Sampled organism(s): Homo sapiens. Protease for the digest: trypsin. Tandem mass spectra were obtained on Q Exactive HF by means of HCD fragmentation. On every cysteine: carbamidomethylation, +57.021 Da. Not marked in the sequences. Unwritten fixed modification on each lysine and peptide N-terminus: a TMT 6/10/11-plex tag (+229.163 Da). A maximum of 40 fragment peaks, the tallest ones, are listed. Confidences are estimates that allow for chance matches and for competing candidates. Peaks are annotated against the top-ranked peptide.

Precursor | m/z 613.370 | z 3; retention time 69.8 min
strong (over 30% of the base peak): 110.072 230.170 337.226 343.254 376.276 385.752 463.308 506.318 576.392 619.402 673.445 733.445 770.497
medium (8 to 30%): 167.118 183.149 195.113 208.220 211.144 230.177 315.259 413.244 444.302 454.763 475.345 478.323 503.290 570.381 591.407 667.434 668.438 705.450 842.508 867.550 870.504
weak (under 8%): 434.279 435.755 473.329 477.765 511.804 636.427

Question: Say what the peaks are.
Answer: 376.276 y_1, 463.308 y_2, 576.392 y_3, 673.445 y_4, 337.226 y_4^2+, 770.497 y_5, 385.752 y_5^2+, 867.550 y_6, 434.279 y_6^2+, 343.254 b_1, 506.318 b_2, 619.402 b_3, 733.445 b_4, 870.504 b_5, 435.755 b_5^2+, 477.765 b_6-NH3^2+, 315.259 a_1, 478.323 a_2, 591.407 a_3, 705.450 a_4, 842.508 a_5, 167.118 int PP-CO, 183.149 int PL-CO, 195.113 int PP, 211.144 int PL, 110.072 imm(H), 230.170 cleaved tag

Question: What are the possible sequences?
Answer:
- LYINHTPPPLSK	0.99

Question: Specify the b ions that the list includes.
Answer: b1, b2, b3, b4 and b5.

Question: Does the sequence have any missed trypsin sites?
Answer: Missed cleavages: none.

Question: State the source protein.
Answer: THO complex subunit 2 (THOC2, Q8NI27), residues 1438 to 1449.